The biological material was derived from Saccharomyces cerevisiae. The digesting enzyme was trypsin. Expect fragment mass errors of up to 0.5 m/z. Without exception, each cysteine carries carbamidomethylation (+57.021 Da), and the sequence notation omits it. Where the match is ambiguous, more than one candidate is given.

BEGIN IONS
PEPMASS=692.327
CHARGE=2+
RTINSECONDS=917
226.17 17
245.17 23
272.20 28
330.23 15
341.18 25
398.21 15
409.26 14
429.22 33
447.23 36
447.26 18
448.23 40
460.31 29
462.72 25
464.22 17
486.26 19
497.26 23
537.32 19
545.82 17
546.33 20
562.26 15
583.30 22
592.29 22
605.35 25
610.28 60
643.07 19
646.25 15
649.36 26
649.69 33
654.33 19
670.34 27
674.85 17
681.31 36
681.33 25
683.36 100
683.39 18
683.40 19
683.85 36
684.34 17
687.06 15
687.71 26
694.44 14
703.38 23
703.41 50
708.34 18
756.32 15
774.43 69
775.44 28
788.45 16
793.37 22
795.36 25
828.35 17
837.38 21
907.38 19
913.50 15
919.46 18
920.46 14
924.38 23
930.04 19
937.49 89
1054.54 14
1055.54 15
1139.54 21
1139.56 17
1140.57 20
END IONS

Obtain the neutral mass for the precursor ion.
Using (m/z − 1.00728) × 2, the mass is 1382.639 Da.

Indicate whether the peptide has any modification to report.
No, none to report.

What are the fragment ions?
* 245.17 = b2+
* 330.23 = y3-NH3+
* 429.22 = b4-H2O+
* 447.23 = b4+
* 460.31 = y4+
* 592.29 = b5-H2O+
* 610.28 = b5+
* 681.31 = b6+
* 683.36 = parent-H2O++
* 703.41 = y6+
* 774.43 = y7+
* 775.44 = y7+ 13C
* 795.36 = b7+
* 907.38 = b8-NH3+
* 919.46 = y8-H2O+
* 924.38 = b8+
* 937.49 = y8+
* 1139.54 = y10+

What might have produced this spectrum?
#1 PFSDYANELEAK, 99%